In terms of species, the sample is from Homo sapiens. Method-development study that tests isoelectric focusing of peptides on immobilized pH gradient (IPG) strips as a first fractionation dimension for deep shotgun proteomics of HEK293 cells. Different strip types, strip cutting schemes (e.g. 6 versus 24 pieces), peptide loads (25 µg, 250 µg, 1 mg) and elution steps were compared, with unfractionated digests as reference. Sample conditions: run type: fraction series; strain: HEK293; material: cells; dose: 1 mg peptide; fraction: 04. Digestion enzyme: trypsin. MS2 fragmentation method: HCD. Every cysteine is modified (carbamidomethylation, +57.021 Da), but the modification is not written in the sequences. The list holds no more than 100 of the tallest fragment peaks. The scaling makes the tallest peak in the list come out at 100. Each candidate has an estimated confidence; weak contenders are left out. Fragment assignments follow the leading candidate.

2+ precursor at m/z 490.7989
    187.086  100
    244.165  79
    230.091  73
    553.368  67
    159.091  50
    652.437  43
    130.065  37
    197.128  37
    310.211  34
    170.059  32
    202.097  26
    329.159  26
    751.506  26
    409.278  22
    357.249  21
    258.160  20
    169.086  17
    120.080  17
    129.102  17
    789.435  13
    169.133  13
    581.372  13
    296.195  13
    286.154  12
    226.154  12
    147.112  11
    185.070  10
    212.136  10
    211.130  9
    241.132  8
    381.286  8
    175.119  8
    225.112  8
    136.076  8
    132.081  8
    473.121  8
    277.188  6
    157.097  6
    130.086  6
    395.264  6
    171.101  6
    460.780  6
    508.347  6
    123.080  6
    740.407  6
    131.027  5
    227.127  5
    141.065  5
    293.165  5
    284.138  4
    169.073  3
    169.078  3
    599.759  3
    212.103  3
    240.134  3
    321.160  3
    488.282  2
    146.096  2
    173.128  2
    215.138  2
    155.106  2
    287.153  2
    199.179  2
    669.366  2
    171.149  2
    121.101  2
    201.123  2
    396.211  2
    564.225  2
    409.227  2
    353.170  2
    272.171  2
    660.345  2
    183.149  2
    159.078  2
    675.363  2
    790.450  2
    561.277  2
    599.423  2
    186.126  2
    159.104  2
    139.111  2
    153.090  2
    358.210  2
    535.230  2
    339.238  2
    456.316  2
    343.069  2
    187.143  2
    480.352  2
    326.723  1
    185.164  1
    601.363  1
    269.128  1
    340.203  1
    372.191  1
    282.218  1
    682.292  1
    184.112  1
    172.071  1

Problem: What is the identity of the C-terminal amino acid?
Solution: Lysine [K].

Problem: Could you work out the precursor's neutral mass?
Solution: Taking the proton mass 1.00728 off the m/z and then multiplying by 2 gives 979.583 Da.

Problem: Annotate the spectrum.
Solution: y1 147.11, y2 244.17, y3 357.25, y4 456.32, y5 553.37, y5²⁺ 277.19, y6 652.44, y6²⁺ 326.72, y7 751.51, b1 230.09, b2 329.16, y1-H2O 129.10, y1-NH3 130.09, y2-H2O 226.15, y3-H2O 339.24, a1 202.10, int(VP-CO) 169.13, int(VP) 197.13, int(VVP) 296.20, int(PVL) 310.21, int(VVPV) 395.26, int(VPVL) 409.28, imm(W) 159.09

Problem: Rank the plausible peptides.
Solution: (carb)-WVVPVLPK
Chance of being right: 99%

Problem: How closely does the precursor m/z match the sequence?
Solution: A theoretical m/z of 490.8000 puts the error at -2.3 ppm.

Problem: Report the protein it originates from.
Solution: Ubiquitin carboxyl-terminal hydrolase 9X (USP9X, Q93008), residues 84 to 91; it is shared, with other genes numbering 1.

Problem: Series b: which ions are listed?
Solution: b1 and b2.

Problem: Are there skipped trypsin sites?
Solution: None were missed.